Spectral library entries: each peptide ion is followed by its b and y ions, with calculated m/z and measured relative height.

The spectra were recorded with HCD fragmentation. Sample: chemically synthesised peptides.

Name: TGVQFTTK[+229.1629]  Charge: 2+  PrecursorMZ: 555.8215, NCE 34
159.0764 = 1801 (b2)
258.1448 = 2300 (b3)
376.2757 = 4500 (y1)
386.2034 = 1400 (b4)
477.3234 = 6201 (y2)
533.2719 = 300 (b5)
578.3711 = 9399 (y3)
725.4395 = 10000 (y4)
853.4981 = 2500 (y5)

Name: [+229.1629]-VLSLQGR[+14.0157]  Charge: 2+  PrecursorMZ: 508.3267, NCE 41
189.1346 = 9502 (y1)
246.1561 = 1500 (y2)
329.2386 = 9502 (b1)
374.2146 = 1000 (y3)
442.3227 = 4700 (b2)
487.2987 = 1100 (y4)
529.3547 = 10000 (b3)
574.3307 = 2400 (y5)
642.4388 = 3201 (b4)
687.4148 = 4600 (y6)
770.4974 = 1600 (b5)
827.5188 = 800 (b6)

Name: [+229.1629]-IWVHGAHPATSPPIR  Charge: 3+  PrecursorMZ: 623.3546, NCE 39
175.1190 = 4900 (y1)
241.6579 = 100 (y4++)
288.2030 = 100 (y2)
343.2543 = 7002 (b1)
383.2341 = 2800 (b4++)
385.2558 = 600 (y3)
411.7448 = 3601 (b5++)
419.7427 = 200 (y8++)
447.2634 = 900 (b6++)
482.3085 = 3701 (y4)
515.7928 = 900 (b7++)
529.3336 = 9199 (b2)
569.3406 = 1500 (y5)
599.8378 = 100 (b9++)
620.8309 = 200 (y12++)
628.4020 = 9102 (b3)
670.3882 = 2600 (y6)
741.4254 = 3000 (y7)
765.4609 = 2300 (b4)
822.4824 = 3899 (b5)
838.4781 = 10000 (y8)
893.5195 = 2400 (b6)
975.5370 = 600 (y9)
1030.5784 = 300 (b7)
1046.5741 = 200 (y10)
1103.5956 = 600 (y11)
1240.6545 = 300 (y12)

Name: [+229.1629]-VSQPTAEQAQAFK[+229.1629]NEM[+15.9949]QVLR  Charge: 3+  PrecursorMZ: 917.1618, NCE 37
175.1190 = 6099 (y1)
288.2030 = 1200 (y2)
329.2386 = 7798 (b1)
387.2714 = 900 (y3)
416.2707 = 5098 (b2)
515.3300 = 1300 (y4)
544.3292 = 10000 (b3)
641.3820 = 400 (b4)
662.3654 = 600 (y5)
705.3923 = 200 (y9++)
740.9108 = 300 (y10++)
742.4297 = 2100 (b5)
804.9401 = 200 (y11++)
813.4668 = 2500 (b6)
840.4587 = 200 (y12++)
904.4880 = 300 (y13++)
905.4509 = 700 (y7)
923.0172 = 1000 (b13++)
942.5094 = 2700 (b7)
980.0386 = 600 (b14++)
1044.5599 = 1100 (b15++)
1070.5680 = 1200 (b8)
1103.5780 = 700 (y17++)
1141.6051 = 1200 (b9)
1211.1233 = 300 (y19++)
1269.6637 = 400 (b10)
1340.7008 = 400 (b11)

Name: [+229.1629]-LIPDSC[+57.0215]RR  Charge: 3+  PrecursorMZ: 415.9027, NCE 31
166.1137 = 100 (y2++)
175.1190 = 2500 (y1)
246.1290 = 100 (y3++)
289.6450 = 10000 (y4++)
343.2543 = 2200 (b1)
395.6849 = 700 (y6++)
452.2269 = 400 (y7++)
456.3383 = 2700 (b2)
536.2946 = 400 (b7++)
578.2827 = 100 (y4)
668.4180 = 3000 (b4)
790.3624 = 300 (y6)

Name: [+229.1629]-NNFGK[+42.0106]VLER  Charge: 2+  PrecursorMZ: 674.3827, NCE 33
175.1190 = 10000 (y1)
304.1616 = 800 (y2)
344.2131 = 3000 (b1)
416.7294 = 2500 (b5++)
458.2561 = 2000 (b2)
466.2636 = 700 (b6++)
516.3140 = 500 (y4)
605.3245 = 1300 (b3)
662.3459 = 1200 (b4)
686.4196 = 300 (y5)
743.4410 = 1400 (y6)
832.4515 = 3601 (b5)
890.5094 = 800 (y7)
931.5199 = 2700 (b6)
1004.5524 = 1100 (y8)
1044.6040 = 900 (b7)
1173.6465 = 1500 (b8)

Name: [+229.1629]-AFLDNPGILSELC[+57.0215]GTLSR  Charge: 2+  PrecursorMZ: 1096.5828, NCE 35
175.1190 = 1300 (y1)
262.1510 = 300 (y2)
301.2073 = 4600 (b1)
375.2350 = 300 (y3)
448.2757 = 4700 (b2)
476.2827 = 200 (y4)
533.3042 = 500 (y5)
561.3598 = 2000 (b3)
676.3867 = 10000 (b4)
693.3348 = 700 (y6)
701.8716 = 200 (y13++)
790.4297 = 5298 (b5)
806.4189 = 1700 (y7)
887.4824 = 500 (b6)
935.4615 = 500 (y8)
944.5039 = 1801 (b7)
1022.4935 = 1801 (y9)
1057.5880 = 2000 (b8)
1135.5776 = 2500 (y10)
1170.6720 = 900 (b9)
1248.6616 = 800 (y11)
1257.7041 = 200 (b10)
1305.6831 = 1500 (y12)
1386.7467 = 800 (b11)
1402.7358 = 7598 (y13)
1516.7788 = 7100 (y14)
1631.8058 = 2300 (y15)
1744.8898 = 1600 (y16)
1891.9583 = 1300 (y17)

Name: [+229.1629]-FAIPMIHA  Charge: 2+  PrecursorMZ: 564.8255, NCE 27
227.1139 = 10000 (y2)
340.1979 = 900 (y3)
377.2386 = 400 (b1)
448.2757 = 700 (b2)
520.3016 = 4700 (b7++)
561.3598 = 5601 (b3)
568.2912 = 700 (y5)
789.4531 = 5098 (b5)
902.5371 = 8501 (b6)

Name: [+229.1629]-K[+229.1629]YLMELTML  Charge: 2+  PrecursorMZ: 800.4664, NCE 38
132.1019 = 100 (y1)
263.1424 = 600 (y2)
497.8116 = 2100 (b4++)
562.3329 = 10000 (b5++)
587.4281 = 700 (b1)
618.8749 = 4199 (b6++)
669.3988 = 2800 (b7++)
734.9191 = 200 (b8++)
750.4915 = 400 (b2)
863.5755 = 600 (b3)
994.6160 = 600 (b4)
1123.6586 = 1300 (b5)
1236.7427 = 300 (b6)
1337.7903 = 200 (b7)

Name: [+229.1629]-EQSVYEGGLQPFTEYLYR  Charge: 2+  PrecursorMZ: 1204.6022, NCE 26
175.1190 = 2900 (y1)
338.1823 = 1400 (y2)
359.2128 = 4600 (b1)
451.2664 = 1100 (y3)
487.2714 = 3799 (b2)
574.3034 = 3899 (b3)
614.3297 = 4700 (y4)
673.3718 = 10000 (b4)
743.3723 = 1100 (y5)
836.4351 = 5098 (b5)
844.4199 = 1400 (y6)
965.4777 = 8198 (b6)
1022.4992 = 1500 (b7)
1079.5206 = 1300 (b8)
1088.5411 = 8301 (y8)
1192.6047 = 3301 (b9)
1216.5997 = 2300 (y9)
1320.6633 = 6899 (b10)
1329.6837 = 700 (y10)
1386.7052 = 900 (y11)
1443.7267 = 3999 (y12)
1564.7845 = 500 (b12)
1735.8326 = 1801 (y14)
1794.8748 = 400 (b14)

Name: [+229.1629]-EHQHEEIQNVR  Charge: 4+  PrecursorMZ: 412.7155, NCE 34
175.1190 = 2800 (y1)
274.1874 = 1801 (y2)
297.4821 = 500 (b5+++)
312.6688 = 600 (b3++)
340.4963 = 1000 (b6+++)
359.2128 = 800 (b1)
381.1982 = 3899 (b4++)
388.2303 = 4399 (y3)
445.7195 = 5801 (b5++)
496.2717 = 2300 (b2)
510.2408 = 10000 (b6++)
516.2889 = 2300 (y4)
566.7828 = 800 (b7++)
624.3303 = 3501 (b3)
761.3892 = 300 (b4)